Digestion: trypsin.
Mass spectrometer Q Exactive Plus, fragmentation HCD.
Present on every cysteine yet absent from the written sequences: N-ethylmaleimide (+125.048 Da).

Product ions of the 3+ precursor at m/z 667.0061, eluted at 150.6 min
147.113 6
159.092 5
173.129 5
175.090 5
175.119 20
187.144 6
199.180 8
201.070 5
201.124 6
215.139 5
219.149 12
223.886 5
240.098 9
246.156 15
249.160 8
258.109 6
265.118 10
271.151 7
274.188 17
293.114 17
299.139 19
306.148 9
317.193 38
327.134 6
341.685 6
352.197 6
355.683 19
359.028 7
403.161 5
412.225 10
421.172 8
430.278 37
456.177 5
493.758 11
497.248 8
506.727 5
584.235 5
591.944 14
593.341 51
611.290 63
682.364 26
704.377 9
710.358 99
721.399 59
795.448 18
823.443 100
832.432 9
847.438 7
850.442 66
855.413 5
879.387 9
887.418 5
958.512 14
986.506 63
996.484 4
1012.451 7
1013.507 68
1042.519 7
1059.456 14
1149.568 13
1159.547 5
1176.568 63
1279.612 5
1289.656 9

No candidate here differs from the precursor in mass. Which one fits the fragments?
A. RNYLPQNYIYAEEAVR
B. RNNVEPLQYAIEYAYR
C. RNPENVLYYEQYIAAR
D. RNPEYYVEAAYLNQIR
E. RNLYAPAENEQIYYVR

C - RNPENVLYYEQYIAAR. Compare the matched b and y ions: 3 for A, 8 for B, 21 for C, 3 for D and 3 for E.

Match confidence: almost certain
Annotation: y_1 (175.119), y_2 (246.156), y_3 (317.193), y_4 (430.278), y_5 (593.341), y_6 (721.399), y_7 (850.442), y_8 (1013.507), y_9 (1176.568), y_10 (1289.656), b_2 (271.151), b_4 (497.248), b_5 (611.290), b_5++ (306.148), b_6 (710.358), b_6++ (355.683), b_7 (823.443), b_7++ (412.225), b_8 (986.506), b_8++ (493.758), b_9 (1149.568), y_6-NH3 (704.377), y_7-H2O (832.432), y_8-NH3 (996.484), y_9-NH3 (1159.547), a_6 (682.364), a_7 (795.448), a_8 (958.512), internal-EQ-H2O (240.098), internal-EQ (258.109), internal-YE-CO (265.118), internal-YE (293.114), internal-YY-CO (299.139), internal-YY (327.134), internal-YEQ-H2O (403.161), internal-YEQ (421.172), internal-YYE (456.177), internal-YYEQ (584.235)